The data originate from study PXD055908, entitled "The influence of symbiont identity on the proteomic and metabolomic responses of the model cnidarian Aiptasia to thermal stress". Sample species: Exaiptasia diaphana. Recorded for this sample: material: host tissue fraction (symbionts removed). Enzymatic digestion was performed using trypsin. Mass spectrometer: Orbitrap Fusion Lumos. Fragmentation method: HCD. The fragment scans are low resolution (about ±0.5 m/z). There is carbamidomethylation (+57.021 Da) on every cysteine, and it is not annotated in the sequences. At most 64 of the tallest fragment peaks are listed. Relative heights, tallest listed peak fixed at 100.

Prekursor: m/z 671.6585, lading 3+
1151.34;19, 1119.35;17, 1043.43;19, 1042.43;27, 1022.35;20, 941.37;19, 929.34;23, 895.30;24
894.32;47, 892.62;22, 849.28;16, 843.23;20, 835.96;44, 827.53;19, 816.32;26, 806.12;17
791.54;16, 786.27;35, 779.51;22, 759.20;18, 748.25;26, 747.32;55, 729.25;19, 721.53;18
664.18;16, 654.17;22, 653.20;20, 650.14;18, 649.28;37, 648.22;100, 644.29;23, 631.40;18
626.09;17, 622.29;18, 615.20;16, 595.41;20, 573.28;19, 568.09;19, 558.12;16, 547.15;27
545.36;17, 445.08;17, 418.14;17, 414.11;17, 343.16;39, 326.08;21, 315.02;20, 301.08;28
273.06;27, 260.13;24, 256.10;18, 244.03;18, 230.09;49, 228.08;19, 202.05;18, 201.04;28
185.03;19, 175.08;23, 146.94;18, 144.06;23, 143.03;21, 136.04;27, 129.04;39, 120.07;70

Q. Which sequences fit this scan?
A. NDLLDKYEQFVTEQDR
Reliability: almost certain
Close rivals: nothing close

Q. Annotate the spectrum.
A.
* 120.07 = immonium F
* 136.04 = immonium Y
* 175.08 = y1
* 230.09 = b2
* 273.06 = y2-NH3
* 326.08 = b3-NH3
* 343.16 = b3
* 418.14 = y3
* 547.15 = y4
* 648.22 = y5
* 649.28 = y5+i
* 747.32 = y6
* 748.25 = y6+i
* 779.51 = y12^2
* 835.96 = y13^2
* 892.62 = y14^2
* 894.32 = y7
* 895.30 = y7+i
* 1022.35 = y8

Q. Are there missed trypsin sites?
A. Yes, 1: after K6.

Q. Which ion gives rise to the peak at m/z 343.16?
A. The m/z 343.16 peak is b3, meaning the first 3 residues (NDL), charge 1+.